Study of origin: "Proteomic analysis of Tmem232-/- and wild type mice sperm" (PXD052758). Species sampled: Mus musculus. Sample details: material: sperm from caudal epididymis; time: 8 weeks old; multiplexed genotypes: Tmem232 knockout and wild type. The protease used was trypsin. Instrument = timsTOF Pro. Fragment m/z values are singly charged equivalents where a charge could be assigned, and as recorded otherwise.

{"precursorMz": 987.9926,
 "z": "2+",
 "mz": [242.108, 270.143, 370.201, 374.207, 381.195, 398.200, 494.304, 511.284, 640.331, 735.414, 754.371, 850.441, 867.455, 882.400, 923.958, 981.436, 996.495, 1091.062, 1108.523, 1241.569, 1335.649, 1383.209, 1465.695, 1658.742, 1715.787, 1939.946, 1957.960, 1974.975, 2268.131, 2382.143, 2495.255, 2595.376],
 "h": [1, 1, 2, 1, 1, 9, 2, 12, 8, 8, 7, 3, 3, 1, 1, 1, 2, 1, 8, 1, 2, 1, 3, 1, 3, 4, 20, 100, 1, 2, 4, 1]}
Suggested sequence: IQQNTFTRWC(+57.02)NEHLK
Estimated confidence: 60%
Measured neutral mass: 1973.971 Da
Fragment assignments: 640.331 y5 | 370.201 b3 | 1335.649 b10 | 1715.787 b13